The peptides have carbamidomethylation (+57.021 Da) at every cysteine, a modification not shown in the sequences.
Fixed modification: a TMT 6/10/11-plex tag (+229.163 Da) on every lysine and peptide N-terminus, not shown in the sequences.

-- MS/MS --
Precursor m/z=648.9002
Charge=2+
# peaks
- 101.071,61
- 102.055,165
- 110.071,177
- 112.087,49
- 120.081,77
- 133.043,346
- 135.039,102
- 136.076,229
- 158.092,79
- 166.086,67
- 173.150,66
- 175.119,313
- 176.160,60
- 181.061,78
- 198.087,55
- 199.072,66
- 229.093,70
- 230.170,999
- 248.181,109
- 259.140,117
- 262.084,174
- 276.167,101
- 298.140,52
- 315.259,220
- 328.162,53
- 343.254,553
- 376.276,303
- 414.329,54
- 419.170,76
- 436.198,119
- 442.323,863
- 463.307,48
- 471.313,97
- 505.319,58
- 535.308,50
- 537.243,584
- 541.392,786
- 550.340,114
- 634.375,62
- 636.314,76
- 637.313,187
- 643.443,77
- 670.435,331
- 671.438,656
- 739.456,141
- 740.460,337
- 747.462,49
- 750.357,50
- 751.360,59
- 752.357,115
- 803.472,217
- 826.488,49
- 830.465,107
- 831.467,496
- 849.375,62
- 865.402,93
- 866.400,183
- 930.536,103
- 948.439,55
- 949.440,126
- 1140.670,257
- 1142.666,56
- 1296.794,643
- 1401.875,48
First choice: LQYLSSK
Chance of being right: 90%
Modifications: only the fixed ones
Calculated mass: 1295.7855 Da
Precursor error: +0.3 ppm
Explained intensity: 28%
Bond coverage: 6 of 6
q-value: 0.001
Protein match: AMP deaminase 2 (AMPD2, Q01433)
Residues: 325-331
Precursor neutral mass: 1295.786 Da
Residues whose order the peaks leave open: none
Fragment matches: {"230.17": "cleaved tag", "1296.79": "precursor+", "343.25": "b1+", "376.28": "y1+", "136.08": "immonium Y", "315.26": "a1+", "550.34": "y3+", "471.31": "b2+", "634.38": "b3+", "101.07": "immonium Q", "826.49": "y5+", "747.46": "b4+", "463.31": "y2+"}

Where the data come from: Sample origin: Homo sapiens. Digested with trypsin. Spectra from Q Exactive HF-X. Multiply charged fragments may be listed at their singly charged m/z, since the data were charge-deconvoluted.